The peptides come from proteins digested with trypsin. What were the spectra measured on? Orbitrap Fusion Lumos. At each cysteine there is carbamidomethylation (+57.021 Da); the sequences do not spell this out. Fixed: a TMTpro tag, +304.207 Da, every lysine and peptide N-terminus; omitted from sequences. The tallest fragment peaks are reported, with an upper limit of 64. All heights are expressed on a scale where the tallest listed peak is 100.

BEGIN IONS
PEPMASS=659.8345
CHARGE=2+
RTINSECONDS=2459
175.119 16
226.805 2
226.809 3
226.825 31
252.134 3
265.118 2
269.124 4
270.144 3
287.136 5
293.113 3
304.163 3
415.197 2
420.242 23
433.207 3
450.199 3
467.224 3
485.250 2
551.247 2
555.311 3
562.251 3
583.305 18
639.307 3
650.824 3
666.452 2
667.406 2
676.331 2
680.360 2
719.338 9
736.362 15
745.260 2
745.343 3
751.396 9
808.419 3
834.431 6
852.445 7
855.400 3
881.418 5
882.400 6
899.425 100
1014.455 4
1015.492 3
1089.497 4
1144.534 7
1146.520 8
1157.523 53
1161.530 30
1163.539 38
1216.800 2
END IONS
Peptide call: DYPATYER (99%)
Molecular formula: C53[13C]7H88N12[15N]2O19; Precursor error: +1.4 ppm; Share of listed intensity explained: 55%; Backbone bonds with an ion: 7 of 7; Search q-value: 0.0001; Observed mass: 1317.654 Da
Labelled peaks: y1 (175.119); internal-PAT-H2O (252.134); internal-TY (265.118); internal-PAT (270.144); y2-NH3 (287.136); internal-YE (293.113); y2 (304.163); b1 (420.242); internal-YPAT (433.207); y3-NH3 (450.199); y3 (467.224); y4-NH3 (551.247); a2 (555.311); internal-PATYE (562.251); b2 (583.305); y5 (639.307); precursor-H2O(2+) (650.824); b3 (680.360); y6-NH3 (719.338); y6 (736.362); b4 (751.396); b5-H2O (834.431); b5 (852.445); y7-H2O (881.418); y7-NH3 (882.400); y7 (899.425)